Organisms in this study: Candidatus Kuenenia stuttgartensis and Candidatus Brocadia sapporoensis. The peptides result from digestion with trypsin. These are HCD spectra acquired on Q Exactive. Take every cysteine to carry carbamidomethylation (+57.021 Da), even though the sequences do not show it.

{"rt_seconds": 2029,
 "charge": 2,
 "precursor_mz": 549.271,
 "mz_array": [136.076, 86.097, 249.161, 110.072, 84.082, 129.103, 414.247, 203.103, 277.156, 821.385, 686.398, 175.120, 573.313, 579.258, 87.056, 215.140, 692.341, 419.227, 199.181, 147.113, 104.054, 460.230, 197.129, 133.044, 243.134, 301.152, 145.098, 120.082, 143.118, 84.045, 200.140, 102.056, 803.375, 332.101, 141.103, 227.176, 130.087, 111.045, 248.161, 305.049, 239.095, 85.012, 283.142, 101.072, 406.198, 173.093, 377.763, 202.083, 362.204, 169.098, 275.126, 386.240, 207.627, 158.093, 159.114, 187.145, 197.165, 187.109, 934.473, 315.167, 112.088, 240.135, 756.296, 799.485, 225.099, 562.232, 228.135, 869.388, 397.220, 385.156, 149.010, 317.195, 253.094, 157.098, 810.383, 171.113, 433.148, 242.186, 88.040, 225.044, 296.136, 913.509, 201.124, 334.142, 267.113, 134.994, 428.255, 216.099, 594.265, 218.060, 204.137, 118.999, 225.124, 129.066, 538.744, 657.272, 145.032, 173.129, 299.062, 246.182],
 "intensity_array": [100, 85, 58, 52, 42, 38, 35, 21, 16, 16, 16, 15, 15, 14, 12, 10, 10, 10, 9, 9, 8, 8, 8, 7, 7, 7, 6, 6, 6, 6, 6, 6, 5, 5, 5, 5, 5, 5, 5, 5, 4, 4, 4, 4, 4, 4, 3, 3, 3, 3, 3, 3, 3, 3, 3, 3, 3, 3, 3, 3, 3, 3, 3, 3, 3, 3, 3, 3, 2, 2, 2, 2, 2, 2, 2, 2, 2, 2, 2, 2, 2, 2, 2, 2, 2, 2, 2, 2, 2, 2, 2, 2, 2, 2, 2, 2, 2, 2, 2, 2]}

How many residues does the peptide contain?
9 residues in total.

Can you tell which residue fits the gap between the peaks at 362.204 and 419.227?
The step is 57.023; glycine (G) has residue mass 57.021 and matches it.

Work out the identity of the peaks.
147.113,y(1) +K
248.161,y(2) +T
362.204,y(3) +N
419.227,y(4) +G
579.258,y(5) +C
692.341,y(6) +I
821.385,y(7) +E
934.473,y(8) +L
277.156,b(2) +YL
406.198,b(3) +E
129.103,y(1)-18
130.087,y(1)-17
562.232,y(5)-17
803.375,y(7)-18
249.161,a(2)
215.140,int. LE-28
216.099,int. NT
218.060,int. CG
225.124,int. LE-18
243.134,int. LE
332.101,int. CGN
84.045,immonium E-18
84.082,immonium K-17
86.097,immonium L/I
87.056,immonium N
102.056,immonium E
133.044,immonium C(cam)
136.076,immonium Y

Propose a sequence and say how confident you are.
YLEICGNTK
Estimated probability: 99%

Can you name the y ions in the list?
y1, y2, y3, y4, y5, y6, y7 and y8.

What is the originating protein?
NADP-reducing hydrogenase subunit HndA (nuoE, Q1PW48, Kuenenia stuttgartiensis), residues 9 to 17.

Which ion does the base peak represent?
That peak, m/z 136.076, is immonium Y: the immonium ion of tyrosine.

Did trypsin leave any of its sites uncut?
Zero.